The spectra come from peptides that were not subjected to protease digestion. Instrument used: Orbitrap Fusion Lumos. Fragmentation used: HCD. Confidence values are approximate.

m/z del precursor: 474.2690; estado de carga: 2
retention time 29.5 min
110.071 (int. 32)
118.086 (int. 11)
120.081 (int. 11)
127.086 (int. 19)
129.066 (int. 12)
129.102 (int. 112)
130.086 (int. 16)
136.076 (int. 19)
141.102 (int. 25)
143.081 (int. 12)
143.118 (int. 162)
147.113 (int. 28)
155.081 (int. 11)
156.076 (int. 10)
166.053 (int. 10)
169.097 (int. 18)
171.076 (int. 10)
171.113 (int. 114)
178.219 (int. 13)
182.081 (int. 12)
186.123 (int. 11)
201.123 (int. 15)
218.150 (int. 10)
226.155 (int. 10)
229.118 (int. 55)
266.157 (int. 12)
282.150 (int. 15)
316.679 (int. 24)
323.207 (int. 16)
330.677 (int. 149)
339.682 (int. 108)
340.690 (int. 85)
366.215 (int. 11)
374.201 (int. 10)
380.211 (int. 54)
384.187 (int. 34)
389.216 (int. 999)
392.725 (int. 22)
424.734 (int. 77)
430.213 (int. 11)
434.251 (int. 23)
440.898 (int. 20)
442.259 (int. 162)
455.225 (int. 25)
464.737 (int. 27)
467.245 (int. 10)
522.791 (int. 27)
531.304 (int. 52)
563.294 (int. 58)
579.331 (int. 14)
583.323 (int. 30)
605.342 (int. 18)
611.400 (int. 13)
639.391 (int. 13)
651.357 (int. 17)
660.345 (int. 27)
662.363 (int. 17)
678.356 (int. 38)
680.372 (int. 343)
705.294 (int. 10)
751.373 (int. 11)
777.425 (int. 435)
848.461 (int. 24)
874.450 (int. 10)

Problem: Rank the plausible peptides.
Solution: VAPPKAHEV [99%]

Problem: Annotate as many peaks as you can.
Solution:
ion	m/z
imm(H)	110.071
y1	118.086
int(AP-CO)	141.102
a2	143.118
int(AP)	169.097
b2	171.113
int(PK)	226.155
y2-H2O	229.118
int(PPK)	323.207
y6²⁺	340.690
y7-H2O²⁺	380.211
y3	384.187
y7²⁺	389.216
y8²⁺	424.734
int(PKAH)	434.251
y4	455.225
int(PPKAH)	531.304
int(PKAHE)	563.294
y5	583.323
int(PPKAHE)	660.345
y6-H2O	662.363
y6	680.372
y7	777.425
y8	848.461

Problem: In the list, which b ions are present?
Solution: b2.

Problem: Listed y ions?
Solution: y1, y3, y4, y5, y6, y7 and y8.